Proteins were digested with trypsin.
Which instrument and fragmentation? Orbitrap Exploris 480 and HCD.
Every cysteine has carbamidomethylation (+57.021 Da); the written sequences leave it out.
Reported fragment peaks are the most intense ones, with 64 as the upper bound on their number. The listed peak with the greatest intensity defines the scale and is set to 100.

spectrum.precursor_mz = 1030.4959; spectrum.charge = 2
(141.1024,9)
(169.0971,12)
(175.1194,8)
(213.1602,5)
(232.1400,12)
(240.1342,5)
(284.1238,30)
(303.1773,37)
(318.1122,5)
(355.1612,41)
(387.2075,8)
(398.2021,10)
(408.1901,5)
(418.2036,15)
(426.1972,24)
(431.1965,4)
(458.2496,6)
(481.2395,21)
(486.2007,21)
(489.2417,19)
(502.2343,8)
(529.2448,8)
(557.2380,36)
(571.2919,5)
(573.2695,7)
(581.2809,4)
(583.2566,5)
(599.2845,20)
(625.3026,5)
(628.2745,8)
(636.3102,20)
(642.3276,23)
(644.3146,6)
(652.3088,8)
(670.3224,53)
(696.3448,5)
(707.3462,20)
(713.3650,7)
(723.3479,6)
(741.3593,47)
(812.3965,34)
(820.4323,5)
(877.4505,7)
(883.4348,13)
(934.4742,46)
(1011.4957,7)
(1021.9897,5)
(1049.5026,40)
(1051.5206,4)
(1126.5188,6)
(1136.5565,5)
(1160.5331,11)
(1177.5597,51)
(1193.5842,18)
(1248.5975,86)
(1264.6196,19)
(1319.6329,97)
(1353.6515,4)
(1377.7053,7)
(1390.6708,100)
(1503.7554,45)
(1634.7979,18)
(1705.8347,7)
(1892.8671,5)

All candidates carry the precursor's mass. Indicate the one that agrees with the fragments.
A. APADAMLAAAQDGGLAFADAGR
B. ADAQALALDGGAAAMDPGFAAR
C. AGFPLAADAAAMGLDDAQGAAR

Choose A, APADAMLAAAQDGGLAFADAGR. Counting the matched b and y ions gives 30 for A, 1 for B and 1 for C.

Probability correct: 99%
Ions assigned: 1390.6708: y15, 1319.6329: y14, 1248.5975: y13, 670.3224: b7, 1177.5597: y12, 741.3593: b8, 934.4742: y10, 1503.7554: y16, 355.1612: b4, 1049.5026: y11, 303.1773: y3, 557.2380: b6, 812.3965: b9, 284.1238: PAD internal, 426.1972: b5, 642.3276: a7, 486.2007: PADAM internal, 636.3102: y6, 599.2845: PADAML internal, 707.3462: y7, 489.2417: y5, 1634.7979: y17, 418.2036: y4, 883.4348: b10, 169.0971: b2, 232.1400: y2, 1160.5331: y12-NH3, 398.2021: a5, 141.1024: a2, 529.2448: a6, 175.1194: y1, 652.3088: b7-H2O, 387.2075: AMLA internal, 1705.8347: y18, 877.4505: y9, 713.3650: a8, 1011.4957: b11, 1126.5188: b12, 723.3479: b8-H2O, 240.1342: b3, 820.4323: y8, 1021.9897: p-NH3 2+, 318.1122: DAM internal, 408.1901: b5-H2O, 431.1965: DAML internal, 1353.6515: b15